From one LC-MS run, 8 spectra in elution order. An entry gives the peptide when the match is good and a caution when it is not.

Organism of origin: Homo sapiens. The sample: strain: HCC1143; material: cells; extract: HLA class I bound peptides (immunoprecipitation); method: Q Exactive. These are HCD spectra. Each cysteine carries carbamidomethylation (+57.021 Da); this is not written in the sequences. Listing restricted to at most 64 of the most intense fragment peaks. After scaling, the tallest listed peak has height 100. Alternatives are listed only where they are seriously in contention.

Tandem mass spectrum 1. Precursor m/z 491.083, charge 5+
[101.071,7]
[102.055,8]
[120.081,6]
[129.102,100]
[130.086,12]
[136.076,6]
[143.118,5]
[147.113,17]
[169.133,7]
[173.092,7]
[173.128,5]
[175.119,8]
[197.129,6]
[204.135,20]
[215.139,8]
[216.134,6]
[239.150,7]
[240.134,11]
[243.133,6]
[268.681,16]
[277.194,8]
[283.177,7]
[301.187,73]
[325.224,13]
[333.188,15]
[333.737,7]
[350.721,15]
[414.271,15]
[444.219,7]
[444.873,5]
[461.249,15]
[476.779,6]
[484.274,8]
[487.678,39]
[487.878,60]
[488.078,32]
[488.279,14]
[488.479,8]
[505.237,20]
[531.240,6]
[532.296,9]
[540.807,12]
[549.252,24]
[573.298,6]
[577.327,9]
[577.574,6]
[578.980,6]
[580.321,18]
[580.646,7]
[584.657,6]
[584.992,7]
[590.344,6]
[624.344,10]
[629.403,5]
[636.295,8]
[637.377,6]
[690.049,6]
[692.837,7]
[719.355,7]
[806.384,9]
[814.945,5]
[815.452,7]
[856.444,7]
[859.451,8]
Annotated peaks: 147.113 y1 +K, 204.135 y2 +G, 301.187 y3 +P, 414.271 y4 +I, 629.403 y6 +SK, 350.721 y7(2+) +A, 580.321 y11(2+), 814.945 y15(2+), 624.344 y17(3+) +LE, 476.779 b8(2+), 540.807 b9(2+) +Q, 590.344 b10(2+) +V, 584.657 b15(3+), 129.102 y1-18, 130.086 y1-17, 283.177 y3-18, 239.150 b2-18, 240.134 b2-17, 120.081 b2-18(2+), 532.296 b9-17(2+), 487.678 precursor-17(5+), 325.224 internal KPV, 101.071 imm. Q, 102.055 imm. E, 487.878 precursor-17(5+)+i, 488.078 precursor-17(5+)+2i, 488.279 precursor-17(5+)+3i, 584.992 b15(3+)+i, 815.452 y15(2+)+i
ID: KQKPVLEEQVIKESDASKIPGK, secure
Share of listed intensity explained: 65%; Order not shown by the fragments: K1-V5, L6-E7, K12-D15, S17-K18

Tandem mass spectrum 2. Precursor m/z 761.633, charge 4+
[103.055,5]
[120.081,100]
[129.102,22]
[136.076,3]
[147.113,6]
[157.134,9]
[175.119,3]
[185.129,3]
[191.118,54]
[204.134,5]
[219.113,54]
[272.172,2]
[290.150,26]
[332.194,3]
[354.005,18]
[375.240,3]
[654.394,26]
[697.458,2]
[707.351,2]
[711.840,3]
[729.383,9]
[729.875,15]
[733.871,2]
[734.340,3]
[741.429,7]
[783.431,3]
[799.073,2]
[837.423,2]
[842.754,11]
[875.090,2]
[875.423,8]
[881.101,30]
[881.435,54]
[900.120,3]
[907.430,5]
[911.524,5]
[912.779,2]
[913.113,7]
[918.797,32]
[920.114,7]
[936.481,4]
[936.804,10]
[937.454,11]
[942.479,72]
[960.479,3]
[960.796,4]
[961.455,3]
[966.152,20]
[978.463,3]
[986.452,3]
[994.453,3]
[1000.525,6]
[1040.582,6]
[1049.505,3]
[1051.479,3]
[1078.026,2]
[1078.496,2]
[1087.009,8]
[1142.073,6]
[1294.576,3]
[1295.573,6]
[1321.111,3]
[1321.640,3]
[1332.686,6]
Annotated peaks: 147.113 y1 +K, 204.134 y2 +G, 332.194 y3 +Q, 654.394 y6 +PPK, 783.431 y7 +E, 911.524 y8 +K, 1040.582 y9 +E, 842.754 y21(3+), 881.101 y22(3+) +D, 918.797 y23(3+) +L, 942.479 y24(3+) +A, 966.152 y25(3+) +A, 219.113 b2 +FA, 290.150 b3 +A, 129.102 y1-18, 191.118 a2, 157.134 internal AL-28, 185.129 internal AL, 120.081 imm. F, 881.435 y22(3+)+i
ID: FAALDNEEEDKEEEIIKEKEPPKQGK, secure
Share of listed intensity explained: 72%; Order not shown by the fragments: N6-K17, P21-K23

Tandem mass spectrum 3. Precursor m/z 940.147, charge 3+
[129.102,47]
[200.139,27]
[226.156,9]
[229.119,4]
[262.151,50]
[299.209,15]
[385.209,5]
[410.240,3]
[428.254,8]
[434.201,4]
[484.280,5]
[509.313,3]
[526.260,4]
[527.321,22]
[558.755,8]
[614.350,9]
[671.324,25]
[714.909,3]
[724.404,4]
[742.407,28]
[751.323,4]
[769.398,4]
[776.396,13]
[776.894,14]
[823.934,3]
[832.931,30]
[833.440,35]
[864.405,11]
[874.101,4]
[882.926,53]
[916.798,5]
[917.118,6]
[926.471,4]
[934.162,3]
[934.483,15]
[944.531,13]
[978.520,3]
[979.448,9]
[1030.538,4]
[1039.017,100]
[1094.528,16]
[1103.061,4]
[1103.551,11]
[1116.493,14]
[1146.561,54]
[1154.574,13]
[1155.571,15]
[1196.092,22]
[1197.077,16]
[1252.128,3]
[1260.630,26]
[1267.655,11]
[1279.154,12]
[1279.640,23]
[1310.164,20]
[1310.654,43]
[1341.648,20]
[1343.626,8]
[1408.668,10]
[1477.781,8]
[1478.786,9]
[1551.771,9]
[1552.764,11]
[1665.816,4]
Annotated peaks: 262.151 y2 +SR, 434.201 y4 +GD, 751.323 y7 +STE, 864.405 y8 +L, 979.448 y9 +D, 1116.493 y10 +H, 558.755 y10(2+), 1341.648 y12 +PK, 671.324 y12(2+), 1551.771 y14 +PL, 776.396 y14(2+), 832.931 y15(2+) +L, 1039.017 y19(2+), 1103.061 y20(2+) +Q, 1146.561 y21(2+) +S, 1196.092 y22(2+) +V, 1260.630 y23(2+) +E, 1310.164 y24(2+) +V, 200.139 b2 +AK, 299.209 b3 +V, 428.254 b4 +E, 527.321 b5 +V, 614.350 b6 +S, 742.407 b7 +Q, 1154.574 b11, 1267.655 b12 +L, 1477.781 b14 +PL, 1279.154 b24(2+), 823.934 y15-18(2+), 1094.528 y20-17(2+), 410.240 b4-18, 509.313 b5-18, 724.404 b7-18, 934.483 precursor-17(3+), 226.156 internal PK, 229.119 internal VE, 776.894 y14(2+)+i, 833.440 y15(2+)+i, 1155.571 b11+i, 1478.786 b14+i, 1552.764 y14+i
ID: AKVEVSQPEADLPLPKHDLSTEGDSR, secure
Share of listed intensity explained: 72%; Order not shown by the fragments: A1-K2, P8-D11, P13-L14, P15-K16, S20-E22, G23-D24, S25-R26

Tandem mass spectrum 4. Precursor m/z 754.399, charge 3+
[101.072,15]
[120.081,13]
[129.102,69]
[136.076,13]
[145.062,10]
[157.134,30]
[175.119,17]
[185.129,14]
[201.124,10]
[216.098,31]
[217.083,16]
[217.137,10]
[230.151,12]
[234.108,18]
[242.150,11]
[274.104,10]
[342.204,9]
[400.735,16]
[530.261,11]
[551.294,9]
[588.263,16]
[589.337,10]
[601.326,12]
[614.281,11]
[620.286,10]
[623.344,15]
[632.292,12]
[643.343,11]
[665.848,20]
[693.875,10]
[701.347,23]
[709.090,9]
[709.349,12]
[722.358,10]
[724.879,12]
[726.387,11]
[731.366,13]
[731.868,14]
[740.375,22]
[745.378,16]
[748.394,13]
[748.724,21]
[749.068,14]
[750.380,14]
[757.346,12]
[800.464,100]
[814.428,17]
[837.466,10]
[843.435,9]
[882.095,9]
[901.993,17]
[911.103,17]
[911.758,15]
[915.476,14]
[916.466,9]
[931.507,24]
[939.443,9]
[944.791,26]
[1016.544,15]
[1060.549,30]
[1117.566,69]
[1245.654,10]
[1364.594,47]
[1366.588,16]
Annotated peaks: 175.119 y1 +R, 800.464 y7, 400.735 y7(2+), 931.507 y8 +M, 1060.549 y9 +E, 1117.566 y10 +G, 1245.654 y11 +K, 623.344 y11(2+), 837.466 y15(2+), 901.993 y16(2+) +E, 145.062 b2 +SG, 216.098 b3 +A, 588.263 b6 +DKE, 701.347 b7 +I, 814.428 b8 +L, 915.476 b9 +T, 601.326 b12(2+) +TKG, 665.848 b13(2+) +E, 731.366 b14(2+) +M, 722.358 b14-18(2+), 748.394 precursor-18(3+), 748.724 precursor-17(3+), 230.151 internal TK, 242.150 internal QL, 101.072 imm. Q, 731.868 b14(2+)+i
ID: SGADKEILTTKGEMPVQLTSR, secure
Share of listed intensity explained: 49%; Order not shown by the fragments: S1-G2, D4-K5, P15-S20

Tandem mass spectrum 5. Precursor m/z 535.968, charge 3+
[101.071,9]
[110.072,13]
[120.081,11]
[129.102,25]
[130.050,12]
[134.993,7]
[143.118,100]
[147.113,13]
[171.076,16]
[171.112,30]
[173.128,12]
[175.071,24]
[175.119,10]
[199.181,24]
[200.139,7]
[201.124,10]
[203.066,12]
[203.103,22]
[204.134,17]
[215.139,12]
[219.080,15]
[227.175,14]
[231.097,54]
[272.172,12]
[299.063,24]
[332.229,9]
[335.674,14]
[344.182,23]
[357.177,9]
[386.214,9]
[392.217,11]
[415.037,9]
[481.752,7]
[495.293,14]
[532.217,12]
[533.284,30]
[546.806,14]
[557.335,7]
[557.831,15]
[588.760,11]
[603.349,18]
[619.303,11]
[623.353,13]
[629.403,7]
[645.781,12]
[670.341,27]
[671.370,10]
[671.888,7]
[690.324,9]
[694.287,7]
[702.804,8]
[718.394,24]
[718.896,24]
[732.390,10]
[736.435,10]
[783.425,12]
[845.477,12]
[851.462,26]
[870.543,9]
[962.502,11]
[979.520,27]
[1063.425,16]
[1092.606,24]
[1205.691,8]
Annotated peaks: 147.113 y1 +K, 204.134 y2 +G, 332.229 y3 +K, 495.293 y4 +Y, 623.353 y5 +Q, 736.435 y6 +I, 851.462 y7 +D, 979.520 y8 +Q, 1092.606 y9 +L, 546.806 y9(2+), 1205.691 y10 +I, 603.349 y10(2+), 718.394 y12(2+) +TE, 171.112 b2 +AV, 129.102 y1-18, 962.502 y8-17, 481.752 y8-17(2+), 143.118 a2, 344.182 internal TEI, 357.177 internal LQD, 101.071 imm. Q, 718.896 y12(2+)+i
ID: AVTEILQDIQYKGK, secure
Share of listed intensity explained: 44%; Order not shown by the fragments: A1-V2, T3-E4

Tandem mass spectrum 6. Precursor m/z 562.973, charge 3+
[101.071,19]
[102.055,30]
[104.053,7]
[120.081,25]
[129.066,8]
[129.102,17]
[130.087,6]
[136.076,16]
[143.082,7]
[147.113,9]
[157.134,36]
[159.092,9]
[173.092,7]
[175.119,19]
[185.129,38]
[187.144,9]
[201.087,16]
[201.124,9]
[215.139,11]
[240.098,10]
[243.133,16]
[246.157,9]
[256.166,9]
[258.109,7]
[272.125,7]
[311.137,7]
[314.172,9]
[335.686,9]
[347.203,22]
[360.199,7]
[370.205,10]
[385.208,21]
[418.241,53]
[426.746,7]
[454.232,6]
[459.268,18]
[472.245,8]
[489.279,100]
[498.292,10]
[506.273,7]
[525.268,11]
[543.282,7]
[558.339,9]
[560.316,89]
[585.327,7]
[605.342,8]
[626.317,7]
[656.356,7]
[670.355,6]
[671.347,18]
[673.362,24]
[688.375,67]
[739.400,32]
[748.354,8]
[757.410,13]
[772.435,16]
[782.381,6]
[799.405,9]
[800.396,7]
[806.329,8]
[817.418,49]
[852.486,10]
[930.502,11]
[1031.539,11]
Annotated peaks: 175.119 y1 +R, 246.157 y2 +A, 347.203 y3 +T, 418.241 y4 +A, 489.279 y5 +A, 560.316 y6 +A, 688.375 y7 +Q, 817.418 y8 +E, 930.502 y9 +L, 185.129 b2 +LA, 256.166 b3 +A, 385.208 b4 +E, 498.292 b5 +L, 585.327 b6 +S, 656.356 b7 +A, 757.410 b8 +T, 671.347 y7-17, 335.686 y7-18(2+), 799.405 y8-18, 800.396 y8-17, 739.400 b8-18, 852.486 b9-18, 157.134 a2, 143.082 internal AA, 173.092 internal AT, 187.144 internal TL-28, 201.087 internal AE, 201.124 internal LS, 215.139 internal TL, 240.098 internal EQ-18, 243.133 internal EL, 258.109 internal EQ, 272.125 internal AAE, 314.172 internal AEL, 101.071 imm. Q, 102.055 imm. E
ID: LAAELSATLEQAAATAR, secure
Share of listed intensity explained: 74%; Order not shown by the fragments: L1-A2

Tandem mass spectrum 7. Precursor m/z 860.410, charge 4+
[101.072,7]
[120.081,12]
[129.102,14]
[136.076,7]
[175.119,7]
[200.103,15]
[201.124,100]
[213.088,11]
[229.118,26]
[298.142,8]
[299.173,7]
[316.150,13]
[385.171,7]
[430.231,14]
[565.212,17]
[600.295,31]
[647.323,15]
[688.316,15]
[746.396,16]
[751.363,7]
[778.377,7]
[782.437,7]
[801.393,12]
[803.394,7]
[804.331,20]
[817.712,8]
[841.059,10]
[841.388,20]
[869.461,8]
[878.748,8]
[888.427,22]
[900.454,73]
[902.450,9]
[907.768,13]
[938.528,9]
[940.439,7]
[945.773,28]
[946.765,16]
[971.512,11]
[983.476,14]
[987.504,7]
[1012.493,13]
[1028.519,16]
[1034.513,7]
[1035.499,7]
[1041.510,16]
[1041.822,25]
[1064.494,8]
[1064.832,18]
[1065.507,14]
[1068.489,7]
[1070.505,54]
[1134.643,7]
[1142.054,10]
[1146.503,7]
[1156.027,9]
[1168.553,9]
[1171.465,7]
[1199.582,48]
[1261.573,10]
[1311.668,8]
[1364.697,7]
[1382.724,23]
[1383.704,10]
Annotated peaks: 175.119 y1 +R, 647.323 y5, 803.394 y7 +GV, 900.454 y8 +P, 1028.519 y9 +Q, 751.363 y13(2+), 841.059 y22(3+), 878.748 y23(3+) +L, 907.768 y24(3+) +S, 945.773 y25(3+) +N, 983.476 y26(3+) +L, 1012.493 y27(3+) +S, 1041.510 y28(3+) +S, 1070.505 y29(3+) +S, 229.118 b2 +DI, 316.150 b3 +S, 298.142 b3-18, 385.171 b4-18, 201.124 a2, 101.072 imm. Q, 120.081 imm. F, 841.388 y22(3+)+i
ID: DISSSLNSLADSNAREFEEESKQPGVSEQQR with an M+1 precursor, favoured; else DISSSLNSLADSN(deam)AREFEEESKQPGVSEQQR, outside chance
The 1 Da shift has two readings: isotope or deamidation.

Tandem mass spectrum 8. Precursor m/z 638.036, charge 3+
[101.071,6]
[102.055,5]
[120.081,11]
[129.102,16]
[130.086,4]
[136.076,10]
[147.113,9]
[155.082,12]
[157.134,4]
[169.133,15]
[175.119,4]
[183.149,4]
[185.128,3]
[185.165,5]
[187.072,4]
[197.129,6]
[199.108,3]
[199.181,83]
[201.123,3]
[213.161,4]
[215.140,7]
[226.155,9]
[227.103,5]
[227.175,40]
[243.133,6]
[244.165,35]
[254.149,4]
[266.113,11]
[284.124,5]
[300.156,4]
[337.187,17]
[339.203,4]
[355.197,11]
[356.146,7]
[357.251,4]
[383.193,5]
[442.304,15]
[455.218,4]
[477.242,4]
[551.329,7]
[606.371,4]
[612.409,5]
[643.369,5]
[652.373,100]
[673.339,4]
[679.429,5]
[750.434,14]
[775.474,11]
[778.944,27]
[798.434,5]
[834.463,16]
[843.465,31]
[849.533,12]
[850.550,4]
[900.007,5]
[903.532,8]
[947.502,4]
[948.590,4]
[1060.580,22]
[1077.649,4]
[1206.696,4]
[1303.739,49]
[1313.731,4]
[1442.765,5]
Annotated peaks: 147.113 y1 +K, 244.165 y2 +P, 357.251 y3 +L, 551.329 y5 +GH, 679.429 y6 +K, 849.533 y8 +GL, 948.590 y9 +V, 1077.649 y10 +E, 1206.696 y11 +E, 1303.739 y12 +P, 652.373 y12(2+), 750.434 y14(2+) +PV, 778.944 y15(2+) +G, 843.465 y16(2+) +E, 900.007 y17(2+) +L, 227.175 b2 +LL, 129.102 y1-18, 130.086 y1-17, 226.155 y2-18, 775.474 y7-17, 643.369 y12-18(2+), 834.463 y16-18(2+), 199.181 a2, 155.082 internal GP, 169.133 internal PV-28, 187.072 internal EG, 197.129 internal PV, 199.108 internal PE-28, 215.140 internal LE-28, 227.103 internal PE, 243.133 internal LE, 254.149 internal GPV, 266.113 internal EGP-18, 284.124 internal EGP, 300.156 internal LEG, 356.146 internal PEE, 383.193 internal EGPV, 455.218 internal VPEE, 102.055 imm. E
ID: LLEGPVPEEVGLKGHLPK, secure
Share of listed intensity explained: 77%; Order not shown by the fragments: P5-V6, G11-L12, G14-H15